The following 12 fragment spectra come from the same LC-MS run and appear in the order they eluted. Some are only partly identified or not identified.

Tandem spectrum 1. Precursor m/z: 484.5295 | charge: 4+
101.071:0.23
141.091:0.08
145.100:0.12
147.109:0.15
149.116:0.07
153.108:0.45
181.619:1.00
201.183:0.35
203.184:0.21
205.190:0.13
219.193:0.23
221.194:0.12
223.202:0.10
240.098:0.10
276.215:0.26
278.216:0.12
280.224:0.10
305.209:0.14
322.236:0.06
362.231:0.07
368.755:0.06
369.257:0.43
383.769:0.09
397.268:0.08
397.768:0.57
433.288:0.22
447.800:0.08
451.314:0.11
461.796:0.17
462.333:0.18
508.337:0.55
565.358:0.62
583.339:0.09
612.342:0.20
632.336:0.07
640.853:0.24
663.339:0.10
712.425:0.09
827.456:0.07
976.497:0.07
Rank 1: (itraq8)-K(itraq8)QQD(cam)DFGK(itraq8)
Certainty: 40%
Alternatives: (itraq8)-K(itraq8)QQDD(cam)FGK(itraq8) 20%
Ions assigned, taking the likeliest candidate: immonium Q = 101.07 | whole tag = 305.21 | b_1++ = 369.26 | b_2++ = 433.29 | y_1 = 451.31 | y_2 = 508.34 | b_4++ = 583.34 | b_5-NH3++ = 632.34 | b_5++ = 640.85

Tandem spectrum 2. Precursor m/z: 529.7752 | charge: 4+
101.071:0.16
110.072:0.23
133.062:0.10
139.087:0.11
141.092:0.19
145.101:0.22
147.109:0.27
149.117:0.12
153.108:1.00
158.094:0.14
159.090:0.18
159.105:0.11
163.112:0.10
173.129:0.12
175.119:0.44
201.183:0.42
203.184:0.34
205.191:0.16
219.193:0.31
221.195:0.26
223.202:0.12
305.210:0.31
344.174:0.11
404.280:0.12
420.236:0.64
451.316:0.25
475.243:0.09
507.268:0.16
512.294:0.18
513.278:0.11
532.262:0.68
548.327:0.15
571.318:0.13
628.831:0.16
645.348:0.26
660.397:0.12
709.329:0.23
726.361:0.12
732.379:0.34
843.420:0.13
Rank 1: (itraq8)-N(deam)SSDK(itraq8)DQSLGNWR
Certainty: 99%
Cleavages seen: 10 of 12
Ions assigned: immonium Q = 101.07 | y_1-NH3 = 158.09 | immonium W = 159.09 | y_1 = 175.12 | whole tag = 305.21 | y_2-NH3 = 344.17 | b_1 = 420.24 | y_3 = 475.24 | b_2 = 507.27 | y_4 = 532.26 | b_5++ = 571.32 | b_6++ = 628.83 | y_5 = 645.35 | b_4 = 709.33 | y_6 = 732.38 | y_7-NH3 = 843.42

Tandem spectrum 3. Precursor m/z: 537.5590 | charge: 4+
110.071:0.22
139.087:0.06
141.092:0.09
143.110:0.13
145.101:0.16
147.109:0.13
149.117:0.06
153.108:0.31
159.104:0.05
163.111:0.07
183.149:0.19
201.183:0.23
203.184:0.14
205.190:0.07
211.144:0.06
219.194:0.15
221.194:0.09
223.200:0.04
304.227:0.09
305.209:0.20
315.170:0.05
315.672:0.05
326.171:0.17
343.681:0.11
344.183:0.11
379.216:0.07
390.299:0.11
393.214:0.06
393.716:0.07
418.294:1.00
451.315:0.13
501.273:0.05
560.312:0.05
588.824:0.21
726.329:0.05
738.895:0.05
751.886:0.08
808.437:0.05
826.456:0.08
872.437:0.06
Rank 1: (itraq8)-LPLDARGHRPYDK(itraq8) as its M+1 isotope
Certainty: 70%
Ions assigned: immonium H = 110.07 | whole tag = 305.21 | int PLD = 326.17 | a_1 = 390.30 | b_1 = 418.29 | y_1 = 451.32 | y_6++ = 560.31 | y_7++ = 588.82 | y_4 = 826.46

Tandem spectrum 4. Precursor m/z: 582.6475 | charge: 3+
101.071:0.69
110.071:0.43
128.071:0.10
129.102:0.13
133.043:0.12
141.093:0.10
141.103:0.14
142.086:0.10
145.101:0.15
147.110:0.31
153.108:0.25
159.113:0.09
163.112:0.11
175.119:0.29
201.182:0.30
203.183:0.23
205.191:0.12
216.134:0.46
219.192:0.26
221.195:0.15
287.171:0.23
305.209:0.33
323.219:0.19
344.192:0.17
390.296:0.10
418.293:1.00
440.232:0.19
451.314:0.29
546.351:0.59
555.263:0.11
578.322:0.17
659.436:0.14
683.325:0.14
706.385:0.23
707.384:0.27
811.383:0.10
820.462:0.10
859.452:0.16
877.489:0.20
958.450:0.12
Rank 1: (itraq8)-LQLQFQQDQHR as its M+1 isotope
Certainty: 95%
Alternatives: (itraq8)-LQLQ(deam)FQQDQHR 5%
Cleavages seen: 9 of 10
Ions assigned, taking the likeliest candidate: immonium Q = 101.07 | immonium H = 110.07 | y_1 = 175.12 | a_1 = 390.30 | b_1 = 418.29 | y_3 = 440.23 | b_2 = 546.35 | y_4 = 555.26 | b_3 = 659.44 | y_5 = 683.33 | y_6 = 811.38 | y_7 = 958.45

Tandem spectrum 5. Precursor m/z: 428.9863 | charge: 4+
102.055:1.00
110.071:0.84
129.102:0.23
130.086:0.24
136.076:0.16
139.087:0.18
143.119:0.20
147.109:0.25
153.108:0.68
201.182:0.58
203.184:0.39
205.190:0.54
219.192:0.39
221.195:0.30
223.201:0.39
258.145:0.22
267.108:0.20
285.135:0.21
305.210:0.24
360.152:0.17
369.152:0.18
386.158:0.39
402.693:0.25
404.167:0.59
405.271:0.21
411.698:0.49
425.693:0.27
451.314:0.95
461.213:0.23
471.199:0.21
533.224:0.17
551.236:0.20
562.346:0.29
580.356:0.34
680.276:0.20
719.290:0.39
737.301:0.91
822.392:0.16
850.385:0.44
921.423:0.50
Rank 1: EHHFEGIALVEK(itraq8)
Certainty: 99%
Cleavages seen: 9 of 11
Ions assigned: a_1 = 102.06 | immonium H = 110.07 | b_2 = 267.11 | int HF = 285.14 | whole tag = 305.21 | b_6-H2O++ = 360.15 | b_6++ = 369.15 | b_3-H2O = 386.16 | b_3 = 404.17 | b_7++ = 425.69 | y_1 = 451.31 | b_8++ = 461.21 | int HFEG = 471.20 | b_4-H2O = 533.22 | b_4 = 551.24 | y_2-H2O = 562.35 | y_2 = 580.36 | b_5 = 680.28 | b_6-H2O = 719.29 | b_6 = 737.30 | a_7 = 822.39 | b_7 = 850.39 | b_8 = 921.42

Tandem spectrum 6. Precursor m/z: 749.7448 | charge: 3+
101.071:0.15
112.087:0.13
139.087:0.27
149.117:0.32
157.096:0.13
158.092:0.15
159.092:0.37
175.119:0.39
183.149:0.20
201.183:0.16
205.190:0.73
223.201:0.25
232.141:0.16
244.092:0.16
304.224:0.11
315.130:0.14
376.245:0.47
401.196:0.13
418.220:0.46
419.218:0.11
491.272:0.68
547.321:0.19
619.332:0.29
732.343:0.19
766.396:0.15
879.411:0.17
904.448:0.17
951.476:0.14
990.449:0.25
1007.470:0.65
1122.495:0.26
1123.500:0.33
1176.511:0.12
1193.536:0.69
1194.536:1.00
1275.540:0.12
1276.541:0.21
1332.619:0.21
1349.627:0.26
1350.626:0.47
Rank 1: unidentified

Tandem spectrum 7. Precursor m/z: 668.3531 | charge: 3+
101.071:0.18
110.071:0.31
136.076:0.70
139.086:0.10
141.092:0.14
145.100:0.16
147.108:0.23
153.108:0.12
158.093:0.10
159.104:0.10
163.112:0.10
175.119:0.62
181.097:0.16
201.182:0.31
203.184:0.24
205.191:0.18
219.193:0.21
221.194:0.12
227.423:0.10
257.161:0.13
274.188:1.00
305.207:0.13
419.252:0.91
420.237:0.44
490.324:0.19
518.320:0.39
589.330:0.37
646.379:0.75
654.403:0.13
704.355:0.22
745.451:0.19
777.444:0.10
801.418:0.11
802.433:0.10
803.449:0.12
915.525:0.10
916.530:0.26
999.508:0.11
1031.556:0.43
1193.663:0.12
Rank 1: (itraq8)-NVQVYNPTPN(-nh3)SLDVR
Certainty: 35%
Alternatives: (itraq8)-NVQVYN(-nh3)PTPNSLDVR 35%
Ions assigned, taking the likeliest candidate: immonium Q = 101.07 | immonium Y = 136.08 | y_1-NH3 = 158.09 | y_1 = 175.12 | y_2-NH3 = 257.16 | y_2 = 274.19 | b_1 = 419.25 | a_2 = 490.32 | b_2 = 518.32 | y_5 = 589.33 | b_3 = 646.38 | b_4 = 745.45

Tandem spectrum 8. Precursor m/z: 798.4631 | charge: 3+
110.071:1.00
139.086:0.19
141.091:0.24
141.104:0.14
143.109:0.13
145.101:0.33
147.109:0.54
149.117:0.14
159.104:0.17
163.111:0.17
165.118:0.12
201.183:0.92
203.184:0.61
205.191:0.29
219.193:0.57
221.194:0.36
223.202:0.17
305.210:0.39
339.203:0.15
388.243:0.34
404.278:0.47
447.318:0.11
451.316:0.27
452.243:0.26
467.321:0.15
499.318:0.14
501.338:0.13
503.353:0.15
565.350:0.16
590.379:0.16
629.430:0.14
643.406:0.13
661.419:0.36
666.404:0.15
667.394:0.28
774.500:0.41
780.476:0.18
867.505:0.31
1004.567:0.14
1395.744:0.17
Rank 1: (itraq8)-M(ox)IK(itraq8)PFFHSLSEK(itraq8) as its M+1 isotope
Certainty: 99%
Cleavages seen: 7 of 11
Ions assigned: immonium H = 110.07 | whole tag = 305.21 | y_1 = 451.32 | b_1 = 452.24 | b_3++ = 499.32 | y_3 = 667.39 | y_4 = 780.48 | y_5 = 867.51 | y_6 = 1004.57 | y_9 = 1395.74

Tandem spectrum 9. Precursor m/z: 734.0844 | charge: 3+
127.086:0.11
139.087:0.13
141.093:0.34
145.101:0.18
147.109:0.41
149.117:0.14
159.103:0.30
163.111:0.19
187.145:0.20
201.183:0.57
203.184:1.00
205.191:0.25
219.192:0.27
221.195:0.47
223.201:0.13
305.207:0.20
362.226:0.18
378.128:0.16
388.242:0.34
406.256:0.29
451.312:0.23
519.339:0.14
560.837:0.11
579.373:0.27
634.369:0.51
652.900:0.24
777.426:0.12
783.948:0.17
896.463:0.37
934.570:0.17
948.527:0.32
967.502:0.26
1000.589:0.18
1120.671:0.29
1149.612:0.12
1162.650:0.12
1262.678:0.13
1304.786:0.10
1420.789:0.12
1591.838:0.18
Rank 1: (itraq8)-TLDFDALSVGQR(me)GAK(itraq8)
Certainty: 85%
Cleavages seen: 9 of 14
Ions assigned: int DFD = 378.13 | b_1 = 406.26 | y_1 = 451.31 | b_2 = 519.34 | y_8++ = 560.84 | y_3 = 579.37 | b_3 = 634.37 | y_10++ = 652.90 | y_12++ = 783.95 | b_5 = 896.46 | y_6 = 934.57 | b_6 = 967.50 | y_8 = 1120.67 | b_8-H2O = 1149.61 | y_10 = 1304.79

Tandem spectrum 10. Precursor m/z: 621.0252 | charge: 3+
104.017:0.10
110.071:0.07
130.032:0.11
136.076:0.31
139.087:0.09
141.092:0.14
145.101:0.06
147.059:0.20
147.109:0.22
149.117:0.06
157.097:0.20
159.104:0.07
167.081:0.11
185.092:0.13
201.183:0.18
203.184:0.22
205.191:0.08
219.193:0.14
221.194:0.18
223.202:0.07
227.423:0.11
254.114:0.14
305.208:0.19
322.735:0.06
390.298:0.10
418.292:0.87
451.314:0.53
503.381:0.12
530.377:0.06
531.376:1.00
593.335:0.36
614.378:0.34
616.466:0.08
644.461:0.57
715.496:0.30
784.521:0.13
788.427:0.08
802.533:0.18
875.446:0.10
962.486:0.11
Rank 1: (itraq8)-LLLASPSSC(pam)YK(itraq8)
Certainty: 90%
Cleavages seen: 10 of 10
Ions assigned: immonium Y = 136.08 | int SP-CO = 157.10 | int SP-H2O = 167.08 | int SP = 185.09 | whole tag = 305.21 | a_1 = 390.30 | b_1 = 418.29 | y_1 = 451.31 | a_2 = 503.38 | b_2 = 531.38 | y_2 = 614.38 | a_3 = 616.47 | b_3 = 644.46 | b_4 = 715.50 | b_5-H2O = 784.52 | y_3 = 788.43 | b_5 = 802.53 | y_4 = 875.45 | y_5 = 962.49

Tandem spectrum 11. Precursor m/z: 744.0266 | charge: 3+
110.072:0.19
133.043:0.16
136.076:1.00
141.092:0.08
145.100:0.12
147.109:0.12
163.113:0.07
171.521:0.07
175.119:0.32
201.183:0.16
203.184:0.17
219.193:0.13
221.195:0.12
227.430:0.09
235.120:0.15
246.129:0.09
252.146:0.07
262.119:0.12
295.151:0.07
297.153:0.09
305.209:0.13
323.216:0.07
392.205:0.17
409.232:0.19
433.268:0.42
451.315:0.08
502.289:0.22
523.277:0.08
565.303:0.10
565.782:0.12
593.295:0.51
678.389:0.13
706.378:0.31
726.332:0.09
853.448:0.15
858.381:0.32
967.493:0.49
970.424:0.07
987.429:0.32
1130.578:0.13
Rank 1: (itraq8)-QC(cam)IFNYLEN(deam)GYNPHR
Certainty: 90%
Cleavages seen: 11 of 14
Ions assigned: immonium H = 110.07 | immonium C(cam) = 133.04 | immonium Y = 136.08 | y_1 = 175.12 | int PH = 235.12 | int FN = 262.12 | y_2-NH3 = 295.15 | whole tag = 305.21 | y_3-NH3 = 392.21 | y_3 = 409.23 | b_1 = 433.27 | y_4 = 523.28 | a_2 = 565.30 | b_2 = 593.30 | a_3 = 678.39 | b_3 = 706.38 | y_6-NH3 = 726.33 | b_4 = 853.45 | y_7 = 858.38 | b_5 = 967.49 | y_8 = 987.43 | b_6 = 1130.58

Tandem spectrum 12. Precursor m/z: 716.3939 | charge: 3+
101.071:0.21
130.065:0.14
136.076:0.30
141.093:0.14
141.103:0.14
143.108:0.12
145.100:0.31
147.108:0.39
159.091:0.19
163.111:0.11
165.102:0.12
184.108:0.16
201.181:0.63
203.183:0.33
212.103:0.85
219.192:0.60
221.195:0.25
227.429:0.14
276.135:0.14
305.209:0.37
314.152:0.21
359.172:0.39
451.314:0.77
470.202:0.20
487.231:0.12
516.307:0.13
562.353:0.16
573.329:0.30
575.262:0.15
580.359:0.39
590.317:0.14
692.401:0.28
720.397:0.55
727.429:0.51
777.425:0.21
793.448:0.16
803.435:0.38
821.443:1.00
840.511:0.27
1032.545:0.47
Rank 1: (itraq8)-PGGGFTPNFQLFEK(itraq8)
Certainty: 99%
Cleavages seen: 9 of 13
Ions assigned: immonium Q = 101.07 | whole tag = 305.21 | int PNF = 359.17 | y_1 = 451.31 | int PNFQ = 487.23 | b_3 = 516.31 | y_2-H2O = 562.35 | b_4 = 573.33 | y_2 = 580.36 | a_5 = 692.40 | b_5 = 720.40 | y_3 = 727.43 | a_6 = 793.45 | b_6-H2O = 803.44 | b_6 = 821.44 | y_4 = 840.51 | b_8 = 1032.55

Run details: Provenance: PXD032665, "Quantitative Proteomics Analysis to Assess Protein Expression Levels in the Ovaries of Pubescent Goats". The sample was prepared from Capra hircus. Sample details: strain: Anhui white goat; material: ovary; itraq mix: prepubertal and pubertal ovaries. Protease for the digest: trypsin. Mass spectrometer used: Q Exactive HF.